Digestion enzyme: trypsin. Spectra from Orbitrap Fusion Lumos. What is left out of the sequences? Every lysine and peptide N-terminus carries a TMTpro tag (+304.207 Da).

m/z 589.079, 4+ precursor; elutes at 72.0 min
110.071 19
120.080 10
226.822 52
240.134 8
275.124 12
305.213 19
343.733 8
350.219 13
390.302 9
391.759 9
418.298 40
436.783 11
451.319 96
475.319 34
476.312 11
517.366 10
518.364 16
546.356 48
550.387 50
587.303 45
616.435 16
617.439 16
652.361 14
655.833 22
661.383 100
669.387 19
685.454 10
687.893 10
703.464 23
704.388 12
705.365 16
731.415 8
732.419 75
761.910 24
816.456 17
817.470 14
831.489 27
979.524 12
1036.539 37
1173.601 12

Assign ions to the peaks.
451.319: y1; 669.387: y2; 816.456: y3; 979.524: y4; 1036.539: y5; 1173.601: y6; 587.303: y6++; 655.833: y7++; 705.365: y8++; 761.910: y9++; 418.298: b1; 475.319: b2; 546.356: b3; 661.383: b4; 732.419: b5; 831.489: b6; 687.893: b11++; 652.361: y2-NH3; 390.302: a1; 518.364: a3; 275.124: internal-HH; 350.219: internal-IVH; 110.071: immonium H; 120.080: immonium F; 305.213: cleaved tag

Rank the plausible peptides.
1) LGADAVIVHHGYFW[Dioxidation]K | 90%

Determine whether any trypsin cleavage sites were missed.
None.

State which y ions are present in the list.
y1, y2, y3, y4, y5, y6, y7, y8 and y9.

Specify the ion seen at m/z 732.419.
That peak, m/z 732.419, is b5: the first 5 residues (LGADA), charge 1+.